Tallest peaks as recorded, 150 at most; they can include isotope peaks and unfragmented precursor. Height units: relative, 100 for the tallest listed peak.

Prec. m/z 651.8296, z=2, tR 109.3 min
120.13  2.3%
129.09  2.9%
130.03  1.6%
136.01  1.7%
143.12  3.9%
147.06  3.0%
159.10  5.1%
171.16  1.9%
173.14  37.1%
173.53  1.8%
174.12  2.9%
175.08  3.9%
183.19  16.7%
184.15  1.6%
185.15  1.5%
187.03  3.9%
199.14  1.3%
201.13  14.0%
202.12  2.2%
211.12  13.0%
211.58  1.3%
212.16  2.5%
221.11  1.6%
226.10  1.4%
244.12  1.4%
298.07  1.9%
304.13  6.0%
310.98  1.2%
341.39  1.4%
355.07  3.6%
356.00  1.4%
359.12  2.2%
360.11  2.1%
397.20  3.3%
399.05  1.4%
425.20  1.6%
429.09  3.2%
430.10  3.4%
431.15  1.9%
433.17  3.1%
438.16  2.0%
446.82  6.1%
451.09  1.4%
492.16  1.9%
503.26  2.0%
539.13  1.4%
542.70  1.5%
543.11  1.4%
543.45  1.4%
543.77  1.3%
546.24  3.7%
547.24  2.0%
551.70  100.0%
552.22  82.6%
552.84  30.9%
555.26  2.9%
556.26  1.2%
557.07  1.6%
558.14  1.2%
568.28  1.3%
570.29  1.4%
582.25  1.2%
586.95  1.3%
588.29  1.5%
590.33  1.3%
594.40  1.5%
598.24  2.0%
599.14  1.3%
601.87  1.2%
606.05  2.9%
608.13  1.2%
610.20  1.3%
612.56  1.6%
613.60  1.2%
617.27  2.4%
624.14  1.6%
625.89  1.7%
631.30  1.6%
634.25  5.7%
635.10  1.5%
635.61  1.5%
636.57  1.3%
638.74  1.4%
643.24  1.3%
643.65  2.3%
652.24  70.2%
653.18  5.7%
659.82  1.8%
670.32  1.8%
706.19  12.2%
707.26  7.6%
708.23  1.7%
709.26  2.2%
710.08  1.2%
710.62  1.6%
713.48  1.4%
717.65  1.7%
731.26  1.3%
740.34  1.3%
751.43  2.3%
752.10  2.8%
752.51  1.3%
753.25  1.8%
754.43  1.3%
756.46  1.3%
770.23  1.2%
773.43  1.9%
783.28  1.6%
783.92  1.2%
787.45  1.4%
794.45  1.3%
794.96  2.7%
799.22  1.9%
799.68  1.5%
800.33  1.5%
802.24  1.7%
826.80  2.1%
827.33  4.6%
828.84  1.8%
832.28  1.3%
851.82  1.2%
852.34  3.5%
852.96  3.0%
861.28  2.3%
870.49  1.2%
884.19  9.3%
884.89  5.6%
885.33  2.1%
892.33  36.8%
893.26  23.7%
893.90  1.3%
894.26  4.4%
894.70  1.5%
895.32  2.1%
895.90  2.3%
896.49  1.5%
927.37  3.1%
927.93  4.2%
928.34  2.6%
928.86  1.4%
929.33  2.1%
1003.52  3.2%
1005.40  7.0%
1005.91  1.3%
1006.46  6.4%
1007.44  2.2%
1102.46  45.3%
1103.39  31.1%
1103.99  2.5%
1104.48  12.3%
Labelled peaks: 551.70 = y8++; 1102.46 = y8; 173.14 = a2; 892.33 = y6; 1103.39 = y8 13C; 893.26 = y6 13C; 183.19 = b2-H2O; 201.13 = b2; 706.19 = y5; 1005.40 = y7; 304.13 = y2; 159.10 = W immonium; 175.08 = y1; 546.24 = y4; 852.34 = b7-H2O; 433.17 = y3
Peptide call: TVPLWC[+57.0215]LEER [confident, 99%]
PTMs: carbamidomethylation on C6
Precursor mass error: +0.6 ppm
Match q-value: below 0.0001
Measured neutral mass: 1301.645 Da
Residues whose order the peaks leave open: T1-V2

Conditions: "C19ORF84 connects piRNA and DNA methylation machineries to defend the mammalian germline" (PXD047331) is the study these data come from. Source organism: Mus musculus. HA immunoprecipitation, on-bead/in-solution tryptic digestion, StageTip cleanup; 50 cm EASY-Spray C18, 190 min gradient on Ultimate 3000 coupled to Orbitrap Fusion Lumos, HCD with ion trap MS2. The protein sample was treated with trypsin for digestion. Fragmentation: HCD; instrument: Orbitrap Fusion Lumos. Expect fragment mass errors of up to 0.5 m/z.